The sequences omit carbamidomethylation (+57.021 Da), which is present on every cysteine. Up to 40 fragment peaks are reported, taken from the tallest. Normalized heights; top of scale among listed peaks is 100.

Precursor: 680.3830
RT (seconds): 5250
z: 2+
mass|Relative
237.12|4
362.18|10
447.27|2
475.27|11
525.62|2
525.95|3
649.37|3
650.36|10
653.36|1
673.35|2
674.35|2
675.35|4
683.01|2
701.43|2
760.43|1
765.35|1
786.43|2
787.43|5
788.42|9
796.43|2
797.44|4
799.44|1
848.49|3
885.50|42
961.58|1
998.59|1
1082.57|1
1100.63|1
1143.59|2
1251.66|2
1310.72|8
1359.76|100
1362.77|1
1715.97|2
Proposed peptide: [Gln->pyro-Glu]-QLHIPLGDISVGK (low)
Peak annotations:
362.18: b3
447.27: a4
475.27: b4
885.50: y9
998.59: y10
1359.76: parent
Probable second peptide in the scan: RSVQAMLPAADVFPYTIR (3+, m/z 679.03): y5 649.37, b6 673.35, b7 786.43, y6 796.43

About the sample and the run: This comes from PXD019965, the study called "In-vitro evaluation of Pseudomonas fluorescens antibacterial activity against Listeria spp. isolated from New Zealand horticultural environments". The sample was obtained from Pseudomonas fluorescens. The sample: material: cells; medium: BHI broth; time: 24 h growth; extract: whole-cell lysate, tryptic digest. Protein cleavage by trypsin. The spectra were recorded on TripleTOF 6600.